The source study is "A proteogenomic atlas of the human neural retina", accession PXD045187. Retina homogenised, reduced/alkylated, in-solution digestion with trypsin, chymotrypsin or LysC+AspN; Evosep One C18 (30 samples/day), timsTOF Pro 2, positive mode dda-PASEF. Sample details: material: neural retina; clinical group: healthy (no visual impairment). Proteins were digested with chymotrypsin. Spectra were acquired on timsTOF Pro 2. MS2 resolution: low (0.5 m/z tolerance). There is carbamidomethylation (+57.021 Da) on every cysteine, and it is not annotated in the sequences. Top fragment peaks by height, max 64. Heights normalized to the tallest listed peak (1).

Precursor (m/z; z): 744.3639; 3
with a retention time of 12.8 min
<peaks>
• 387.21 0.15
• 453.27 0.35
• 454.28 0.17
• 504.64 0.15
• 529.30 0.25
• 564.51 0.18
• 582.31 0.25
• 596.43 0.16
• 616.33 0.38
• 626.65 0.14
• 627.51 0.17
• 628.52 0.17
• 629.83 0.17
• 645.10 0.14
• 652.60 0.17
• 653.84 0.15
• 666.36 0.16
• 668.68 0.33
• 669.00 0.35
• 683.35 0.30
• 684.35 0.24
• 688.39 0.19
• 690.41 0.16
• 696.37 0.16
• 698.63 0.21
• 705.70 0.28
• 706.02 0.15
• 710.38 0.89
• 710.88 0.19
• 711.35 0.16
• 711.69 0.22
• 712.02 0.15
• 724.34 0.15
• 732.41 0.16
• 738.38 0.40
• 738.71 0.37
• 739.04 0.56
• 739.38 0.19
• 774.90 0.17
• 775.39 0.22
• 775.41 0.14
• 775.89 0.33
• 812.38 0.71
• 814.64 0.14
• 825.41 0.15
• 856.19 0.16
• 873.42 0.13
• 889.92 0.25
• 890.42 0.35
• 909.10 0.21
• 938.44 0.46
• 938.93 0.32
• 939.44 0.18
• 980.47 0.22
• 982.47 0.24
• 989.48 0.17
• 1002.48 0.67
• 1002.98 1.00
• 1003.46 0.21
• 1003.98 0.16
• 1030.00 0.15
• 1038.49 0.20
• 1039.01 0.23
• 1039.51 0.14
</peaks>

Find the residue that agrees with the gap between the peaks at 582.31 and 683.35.
It works out to 101.04, which fits threonine (T) (residue mass 101.05).

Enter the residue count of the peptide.
A total of 20 residues.

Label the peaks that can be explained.
- y4, 453.27
- y5, 582.31
- y6, 683.35
- y7, 812.38
- y9, 982.47
- y18^2, 1002.98
- y18^3, 669.00
- b5, 616.33
- b13^2, 710.38
- b14^2, 774.90
- b15^2, 825.41
- b16^2, 890.42
- b19^2, 1039.01
- y17^2 or b17^2, 938.44
- p-H2O^3, 738.38

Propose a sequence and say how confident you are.
VQKMETKTESSGIETEPTVH
Estimated confidence: near certain, 99%